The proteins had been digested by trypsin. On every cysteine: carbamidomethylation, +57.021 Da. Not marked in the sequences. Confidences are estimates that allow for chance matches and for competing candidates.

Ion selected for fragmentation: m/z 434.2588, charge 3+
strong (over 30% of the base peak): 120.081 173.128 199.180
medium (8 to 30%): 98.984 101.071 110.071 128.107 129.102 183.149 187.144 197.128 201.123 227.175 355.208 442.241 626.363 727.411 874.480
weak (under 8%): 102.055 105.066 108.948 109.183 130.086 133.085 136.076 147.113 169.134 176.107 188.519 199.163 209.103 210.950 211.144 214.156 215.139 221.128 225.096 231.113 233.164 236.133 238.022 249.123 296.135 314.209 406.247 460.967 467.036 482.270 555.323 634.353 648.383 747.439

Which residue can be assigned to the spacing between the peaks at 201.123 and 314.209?
gap=113.086; residue=leucine or isoleucine (L/I); residue mass=113.084

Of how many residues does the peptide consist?
It has 12 residues.

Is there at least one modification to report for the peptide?
No, none to report.

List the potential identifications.
SILIFTAISHAK (very high, 99%)

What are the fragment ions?
173.128 (a2); 120.081 (F immonium); 199.180 (internal IL-CO); 201.123 (b2); 129.102 (y1-H2O); 227.175 (internal IL); 874.480 (y8); 727.411 (y7); 442.241 (y4); 626.363 (y6); 110.071 (H immonium); 355.208 (y3); 555.323 (y5); 209.103 (internal HA); 314.209 (b3); 130.086 (y1-NH3); 221.128 (internal FT-CO); 147.113 (y1); 249.123 (internal FT); 296.135 (internal SHA); 231.113 (internal FT-H2O); 225.096 (internal SH)

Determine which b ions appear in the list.
b2 and b3.

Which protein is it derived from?
Uroporphyrinogen-III synthase (HG562_05995, A0AAE7TRF2, Helicobacter pylori), residues 160 to 171 (not unique: other genes encoding it, 8).